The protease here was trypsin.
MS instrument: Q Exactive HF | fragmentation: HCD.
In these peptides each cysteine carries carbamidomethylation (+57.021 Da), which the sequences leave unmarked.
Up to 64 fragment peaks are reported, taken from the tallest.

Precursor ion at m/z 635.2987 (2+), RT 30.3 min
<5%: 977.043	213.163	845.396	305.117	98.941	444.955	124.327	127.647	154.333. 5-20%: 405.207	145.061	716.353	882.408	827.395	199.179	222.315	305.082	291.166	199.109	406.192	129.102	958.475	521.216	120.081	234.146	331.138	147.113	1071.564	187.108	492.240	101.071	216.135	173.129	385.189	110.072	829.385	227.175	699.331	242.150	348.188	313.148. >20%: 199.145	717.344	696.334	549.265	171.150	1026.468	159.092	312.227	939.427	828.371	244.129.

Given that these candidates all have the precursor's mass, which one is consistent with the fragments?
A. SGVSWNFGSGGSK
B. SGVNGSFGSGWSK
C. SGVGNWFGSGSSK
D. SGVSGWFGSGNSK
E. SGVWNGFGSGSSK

D
How many b and y ions does each candidate match? 9 for A, 5 for B, 5 for C, 12 for D and 5 for E.

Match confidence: firm, 99%
What each peak is: 696.334 y7, 549.265 y6, 1026.468 y10, 159.092 imm W, 939.427 y9, 244.129 b3, 405.207 y4, 145.061 b2, 882.408 y8, 129.102 y1-H2O, 120.081 imm F, 234.146 y2, 331.138 internal-SGW, 147.113 y1, 187.108 internal-VS, 492.240 y5, 216.135 a3, 348.188 y3, 313.148 b4-H2O